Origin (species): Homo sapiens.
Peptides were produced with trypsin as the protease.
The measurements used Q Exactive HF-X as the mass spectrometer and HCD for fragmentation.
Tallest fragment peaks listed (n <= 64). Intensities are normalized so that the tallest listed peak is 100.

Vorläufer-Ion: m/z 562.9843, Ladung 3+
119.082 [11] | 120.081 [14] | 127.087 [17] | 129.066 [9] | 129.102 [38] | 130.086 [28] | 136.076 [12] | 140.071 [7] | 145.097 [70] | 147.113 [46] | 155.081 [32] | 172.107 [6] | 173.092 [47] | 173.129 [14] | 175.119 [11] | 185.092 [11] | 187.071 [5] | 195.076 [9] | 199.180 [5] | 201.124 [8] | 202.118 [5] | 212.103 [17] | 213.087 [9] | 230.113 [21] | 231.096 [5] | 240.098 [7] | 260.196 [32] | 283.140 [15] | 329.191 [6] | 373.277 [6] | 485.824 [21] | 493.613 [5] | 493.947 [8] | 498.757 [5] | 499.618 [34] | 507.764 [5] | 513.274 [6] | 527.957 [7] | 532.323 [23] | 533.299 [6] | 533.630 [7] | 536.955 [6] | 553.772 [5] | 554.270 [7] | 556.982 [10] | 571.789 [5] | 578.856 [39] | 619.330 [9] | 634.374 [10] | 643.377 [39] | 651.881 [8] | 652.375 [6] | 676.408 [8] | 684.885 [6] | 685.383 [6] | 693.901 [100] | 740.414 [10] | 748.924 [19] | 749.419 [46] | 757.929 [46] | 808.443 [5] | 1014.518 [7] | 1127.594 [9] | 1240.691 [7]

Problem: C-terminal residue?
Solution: Lysine, i.e. K.

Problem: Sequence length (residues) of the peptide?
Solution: Peptide length = 15 residues.

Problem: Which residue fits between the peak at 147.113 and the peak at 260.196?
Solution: The distance between the peaks is 113.083, which fits the residue mass of leucine or isoleucine (L/I), 113.084.

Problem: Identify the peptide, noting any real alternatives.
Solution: ATQTEGELRVTQILK - 0.99

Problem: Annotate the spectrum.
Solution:
129.102 y1-H2O
130.086 y1-NH3
145.097 a2
147.113 y1
155.081 b2-H2O
173.092 b2
173.129 int VT-CO
187.071 int EG
201.124 int VT
202.118 int TQ-CO
212.103 int TQ-H2O
213.087 int TE-H2O
230.113 int TQ
231.096 int TE
260.196 y2
283.140 b3-H2O
373.277 y3
485.824 y8++
556.982 parent-H2O+++
578.856 y10++
634.374 y11-H2O++
643.377 y11++
685.383 y12-NH3++
693.901 y12++
748.924 y13-H2O++
749.419 y13-NH3++
757.929 y13++

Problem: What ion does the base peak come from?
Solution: Ion: y12++. m/z: 693.901. Corresponds to the last 12 residues (TEGELRVTQILK), charge 2+.

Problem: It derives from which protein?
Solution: BolA-like protein 3 (BOLA3, Q53S33), residues 27 to 41.

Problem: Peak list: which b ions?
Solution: b2.